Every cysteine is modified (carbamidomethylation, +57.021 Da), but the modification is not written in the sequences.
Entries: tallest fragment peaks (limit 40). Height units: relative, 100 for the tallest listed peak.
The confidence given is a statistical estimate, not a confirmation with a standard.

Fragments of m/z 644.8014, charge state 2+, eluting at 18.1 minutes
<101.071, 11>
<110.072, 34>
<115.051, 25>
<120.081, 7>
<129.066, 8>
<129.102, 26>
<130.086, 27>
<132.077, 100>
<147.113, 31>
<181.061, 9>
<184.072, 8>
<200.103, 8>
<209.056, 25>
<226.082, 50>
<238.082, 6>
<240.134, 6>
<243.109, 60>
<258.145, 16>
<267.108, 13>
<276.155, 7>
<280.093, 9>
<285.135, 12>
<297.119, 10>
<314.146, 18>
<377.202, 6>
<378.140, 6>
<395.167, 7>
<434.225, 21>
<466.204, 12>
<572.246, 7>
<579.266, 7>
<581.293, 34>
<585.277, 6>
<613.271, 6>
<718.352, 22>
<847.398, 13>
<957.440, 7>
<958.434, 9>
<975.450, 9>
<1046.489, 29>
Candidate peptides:
1. NQAQEHFGTEK (confidence 99%)
Modified residues: none | Molecular formula: C54H81N17O20 | Monoisotopic mass: 1287.5844 Da | Precursor error: +3.0 ppm | Explained intensity: 70% | Bonds covered: 9 of 10 | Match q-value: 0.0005 | Neutral mass: 1287.588 Da
Ions assigned:
<101.071, 11> <imm(Q)>
<110.072, 34> <imm(H)>
<115.051, 25> <?>
<120.081, 7> <imm(F)>
<129.066, 8> <?>
<129.102, 26> <y1-H2O>
<130.086, 27> <y1-NH3>
<132.077, 100> <?>
<147.113, 31> <y1>
<181.061, 9> <?>
<184.072, 8> <?>
<200.103, 8> <internal-QA>
<209.056, 25> <?>
<226.082, 50> <b2-NH3>
<238.082, 6> <?>
<240.134, 6> <?>
<243.109, 60> <b2>
<258.145, 16> <y2-H2O>
<267.108, 13> <internal-EH>
<276.155, 7> <y2>
<280.093, 9> <?>
<285.135, 12> <internal-HF>
<297.119, 10> <b3-NH3>
<314.146, 18> <b3>
<377.202, 6> <y3>
<378.140, 6> <?>
<395.167, 7> <internal-QEH>
<434.225, 21> <y4>
<466.204, 12> <internal-AQEH>
<572.246, 7> <?>
<579.266, 7> <y10-NH3^2+>
<581.293, 34> <y5>
<585.277, 6> <?>
<613.271, 6> <?>
<718.352, 22> <y6>
<847.398, 13> <y7>
<957.440, 7> <y8-H2O>
<958.434, 9> <y8-NH3>
<975.450, 9> <y8>
<1046.489, 29> <y9>

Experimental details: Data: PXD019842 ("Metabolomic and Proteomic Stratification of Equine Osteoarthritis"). The analysed material came from Equus caballus. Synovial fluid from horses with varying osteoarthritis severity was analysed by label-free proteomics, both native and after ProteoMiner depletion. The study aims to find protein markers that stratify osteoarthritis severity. Conditions of this sample: material: synovial fluid; extract: native (no depletion). Digestion: trypsin. Instrument for these spectra: Q Exactive.